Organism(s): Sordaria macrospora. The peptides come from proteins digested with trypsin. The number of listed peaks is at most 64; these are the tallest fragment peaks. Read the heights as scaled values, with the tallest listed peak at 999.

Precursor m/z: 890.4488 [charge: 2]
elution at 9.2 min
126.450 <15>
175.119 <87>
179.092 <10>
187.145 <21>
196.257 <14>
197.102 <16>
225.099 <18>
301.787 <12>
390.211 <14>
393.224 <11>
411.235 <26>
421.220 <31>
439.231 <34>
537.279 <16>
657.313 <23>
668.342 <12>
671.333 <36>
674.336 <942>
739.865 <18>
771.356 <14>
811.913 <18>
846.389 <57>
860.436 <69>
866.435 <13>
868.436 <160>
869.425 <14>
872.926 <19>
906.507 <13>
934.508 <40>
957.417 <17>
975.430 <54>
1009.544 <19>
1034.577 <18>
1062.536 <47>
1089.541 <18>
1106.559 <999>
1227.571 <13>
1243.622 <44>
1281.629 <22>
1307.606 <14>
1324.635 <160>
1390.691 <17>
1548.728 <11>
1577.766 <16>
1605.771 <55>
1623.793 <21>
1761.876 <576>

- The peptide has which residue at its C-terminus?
  R = arginine.

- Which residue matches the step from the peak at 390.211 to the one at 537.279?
  Subtraction gives 147.068, which matches the residue mass of phenylalanine (F) (147.068).

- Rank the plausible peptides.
  TISHPLREGDHFSQR
Chance of being right: 99%

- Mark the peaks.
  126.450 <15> unknown
175.119 <87> y1
179.092 <10> unknown
187.145 <21> a2
196.257 <14> unknown
197.102 <16> int(SH-CO)
225.099 <18> int(SH)
301.787 <12> unknown
390.211 <14> y3
393.224 <11> unknown
411.235 <26> a4
421.220 <31> b4-H2O
439.231 <34> b4
537.279 <16> y4
657.313 <23> y5-NH3
668.342 <12> int(PLREGD)
671.333 <36> y11++
674.336 <942> y5
739.865 <18> y12++
771.356 <14> y6-H2O
811.913 <18> unknown
846.389 <57> y7
860.436 <69> unknown
866.435 <13> unknown
868.436 <160> unknown
869.425 <14> unknown
872.926 <19> unknown
906.507 <13> unknown
934.508 <40> b8
957.417 <17> y8-H2O
975.430 <54> y8
1009.544 <19> unknown
1034.577 <18> unknown
1062.536 <47> unknown
1089.541 <18> b10-NH3
1106.559 <999> b10
1227.571 <13> y10-NH3
1243.622 <44> b11
1281.629 <22> unknown
1307.606 <14> unknown
1324.635 <160> y11-NH3
1390.691 <17> b12
1548.728 <11> y13-NH3
1577.766 <16> unknown
1605.771 <55> b14
1623.793 <21> unknown
1761.876 <576> unknown

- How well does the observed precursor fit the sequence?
  Expected m/z 890.4479; deviation +1.0 ppm.

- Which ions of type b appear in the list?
  b4, b8, b10, b11, b12 and b14.

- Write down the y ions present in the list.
  y1, y3, y4, y5, y7, y8, y11 and y12.

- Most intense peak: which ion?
  mz=1106.559; ion=b10; description=the first 10 residues (TISHPLREGD), charge 1+